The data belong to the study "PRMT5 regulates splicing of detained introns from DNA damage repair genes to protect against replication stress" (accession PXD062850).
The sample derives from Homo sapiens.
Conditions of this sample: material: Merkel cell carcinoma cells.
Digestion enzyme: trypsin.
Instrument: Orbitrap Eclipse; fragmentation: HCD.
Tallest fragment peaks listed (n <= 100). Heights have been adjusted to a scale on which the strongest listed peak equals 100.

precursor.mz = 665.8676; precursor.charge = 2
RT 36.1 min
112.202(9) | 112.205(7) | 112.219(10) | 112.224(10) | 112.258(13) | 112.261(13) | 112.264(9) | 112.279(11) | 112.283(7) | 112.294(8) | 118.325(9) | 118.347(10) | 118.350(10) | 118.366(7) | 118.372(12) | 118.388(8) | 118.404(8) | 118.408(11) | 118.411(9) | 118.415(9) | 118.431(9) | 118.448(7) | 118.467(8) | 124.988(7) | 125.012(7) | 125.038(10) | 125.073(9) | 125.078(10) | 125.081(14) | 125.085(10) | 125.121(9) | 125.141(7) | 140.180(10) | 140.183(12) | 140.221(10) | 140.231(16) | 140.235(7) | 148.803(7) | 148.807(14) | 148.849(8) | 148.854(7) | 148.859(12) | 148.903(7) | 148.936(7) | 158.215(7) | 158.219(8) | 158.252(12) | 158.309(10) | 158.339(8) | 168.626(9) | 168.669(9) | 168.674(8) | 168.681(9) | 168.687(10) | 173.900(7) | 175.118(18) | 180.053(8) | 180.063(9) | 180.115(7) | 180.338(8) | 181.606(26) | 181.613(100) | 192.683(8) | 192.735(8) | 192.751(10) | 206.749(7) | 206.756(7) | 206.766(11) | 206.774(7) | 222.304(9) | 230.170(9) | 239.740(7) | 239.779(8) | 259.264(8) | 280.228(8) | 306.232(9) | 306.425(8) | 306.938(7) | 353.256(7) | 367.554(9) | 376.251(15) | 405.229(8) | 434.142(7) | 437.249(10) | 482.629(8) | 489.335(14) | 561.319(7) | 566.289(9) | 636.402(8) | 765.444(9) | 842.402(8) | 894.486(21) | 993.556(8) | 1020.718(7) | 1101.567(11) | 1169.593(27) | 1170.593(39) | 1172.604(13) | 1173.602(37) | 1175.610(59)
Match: [+304.2071]-AIFEEVYR, 0.90
Formula: C56[13C]7H96N12[15N]2O17 | Calculated mass: 1329.7253 Da | Intensity explained: 10% | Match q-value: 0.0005 | From protein: WD repeat-containing protein 76 (WDR76, Q9H967) | Location: 393-400 | Order not shown by the fragments: none
Fragment ions: [(894.49, "b5"), (175.12, "y1"), (376.25, "b1"), (489.34, "b2"), (437.25, "y3"), (566.29, "y4"), (765.44, "b4"), (842.40, "y6"), (993.56, "b6"), (636.40, "b3")]